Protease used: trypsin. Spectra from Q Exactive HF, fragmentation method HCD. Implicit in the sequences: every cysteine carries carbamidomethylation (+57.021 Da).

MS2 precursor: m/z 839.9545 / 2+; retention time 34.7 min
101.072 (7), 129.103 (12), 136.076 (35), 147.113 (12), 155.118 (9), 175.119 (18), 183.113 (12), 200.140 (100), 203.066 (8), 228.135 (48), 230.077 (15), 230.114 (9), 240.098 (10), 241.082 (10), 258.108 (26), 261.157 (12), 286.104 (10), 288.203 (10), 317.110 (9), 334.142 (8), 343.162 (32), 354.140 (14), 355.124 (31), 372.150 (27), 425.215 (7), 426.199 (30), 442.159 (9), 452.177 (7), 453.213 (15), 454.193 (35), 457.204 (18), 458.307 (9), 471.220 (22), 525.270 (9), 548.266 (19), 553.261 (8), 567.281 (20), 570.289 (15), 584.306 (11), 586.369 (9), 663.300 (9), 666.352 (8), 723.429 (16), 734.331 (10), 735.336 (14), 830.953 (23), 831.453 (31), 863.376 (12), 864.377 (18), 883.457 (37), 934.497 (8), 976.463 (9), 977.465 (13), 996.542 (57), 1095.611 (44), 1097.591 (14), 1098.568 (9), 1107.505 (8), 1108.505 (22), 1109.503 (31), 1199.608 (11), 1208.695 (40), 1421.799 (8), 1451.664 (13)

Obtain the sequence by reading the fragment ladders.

The precursor has m/z 839.9545 and charge 2+, which gives a neutral mass of 1677.894 Da.

From a start of water plus a proton (19.018), the y ions read from the C-terminal end:
y1 175.119: +156.101 = R
y2 288.203: +113.084 = L/I
y4 458.307: +170.104 = a gap that fits A + V, or G + L/I (order open)
y5 586.369: +128.062 = Q
y6 723.429: +137.060 = H
y7 883.457: +160.028 = C(+57.02)
y8 996.542: +113.085 = L/I
y9 1095.611: +99.069 = V
y10 1208.695: +113.084 = L/I
y12 1421.799: +213.104 = a gap that fits G + R, or N + V (order open)
How far from the last y ion to MH+? 257.10 = a gap that fits A + W, or C(+57.02) + P, or E + Q (order open)

b ladder, read from the N-terminal end, beginning with a proton (1.007):
b2 258.108: +257.101 = a gap that fits A + W, or C(+57.02) + P, or E + Q (order open)
b3 372.150: +114.042 = N
b4 471.220: +99.070 = V
b5 584.306: +113.086 = L/I

So far the sequence reads [257.101]NVLVLCHQ[170.104]LR, with masses in place of the unread parts. Read L as L or I.

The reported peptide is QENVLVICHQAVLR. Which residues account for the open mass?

QE weighs 257.101, for the gap of 257.101.
AV weighs 170.106, for the gap of 170.104.
Calculated mass 1677.898 Da; observed 1677.894 Da.

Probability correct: 99%
Peaks accounted for:
- 175.12: y1
- 288.20: y2
- 458.31: y4
- 586.37: y5
- 723.43: y6
- 883.46: y7
- 996.54: y8
- 1095.61: y9
- 1208.70: y10
- 1421.80: y12
- 258.11: b2
- 372.15: b3
- 471.22: b4
- 584.31: b5
- 240.10: b2-H2O
- 241.08: b2-NH3
- 354.14: b3-H2O
- 355.12: b3-NH3
- 453.21: b4-H2O
- 454.19: b4-NH3
- 567.28: b5-NH3
- 666.35: b6-NH3
- 101.07: a1
- 230.11: a2
- 830.95: prec-H2O++
- 343.16: int ENV
- 831.45: prec-H2O++ isotope